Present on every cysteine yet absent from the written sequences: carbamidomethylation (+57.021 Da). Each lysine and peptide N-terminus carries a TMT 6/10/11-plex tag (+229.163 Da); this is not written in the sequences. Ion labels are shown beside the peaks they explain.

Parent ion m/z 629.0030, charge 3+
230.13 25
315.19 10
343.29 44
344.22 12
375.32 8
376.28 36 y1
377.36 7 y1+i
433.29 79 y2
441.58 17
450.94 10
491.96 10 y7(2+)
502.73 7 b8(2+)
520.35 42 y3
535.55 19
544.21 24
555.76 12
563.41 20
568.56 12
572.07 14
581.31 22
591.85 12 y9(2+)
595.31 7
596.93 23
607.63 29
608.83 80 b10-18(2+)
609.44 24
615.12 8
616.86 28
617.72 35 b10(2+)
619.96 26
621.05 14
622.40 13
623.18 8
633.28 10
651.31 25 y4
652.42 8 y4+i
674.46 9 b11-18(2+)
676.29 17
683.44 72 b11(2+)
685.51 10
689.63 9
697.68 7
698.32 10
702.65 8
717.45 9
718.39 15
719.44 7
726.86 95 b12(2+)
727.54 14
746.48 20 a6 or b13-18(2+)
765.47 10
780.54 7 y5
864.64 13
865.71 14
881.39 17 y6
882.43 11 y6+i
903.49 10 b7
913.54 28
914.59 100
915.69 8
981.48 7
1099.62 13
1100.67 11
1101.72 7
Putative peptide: SVLSSAETTEMSGK 99%
Precursor error: -2.3 ppm
Share of listed intensity explained: 44%
Cleavages seen: 8 of 13
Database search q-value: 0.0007
Protein match: Dehydrogenase/reductase SDR family member 1 (Dhrs1, F7F1T8)
Location: 221-234
Species: Rattus norvegicus
Neutral mass: 1883.987 Da

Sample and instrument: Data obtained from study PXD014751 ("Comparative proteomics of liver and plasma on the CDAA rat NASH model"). Sample: Rattus norvegicus. Sample details: strain: Han Wistar (RjHan:WI); time: 12 weeks on diet; diet: CDAA and CSAA animals mixed in one TMT plex. Digestion: trypsin. The fragmentation method was CID, and the measurements were made on Orbitrap Fusion Lumos. Fragment masses are of low resolution, good to about 0.5 m/z.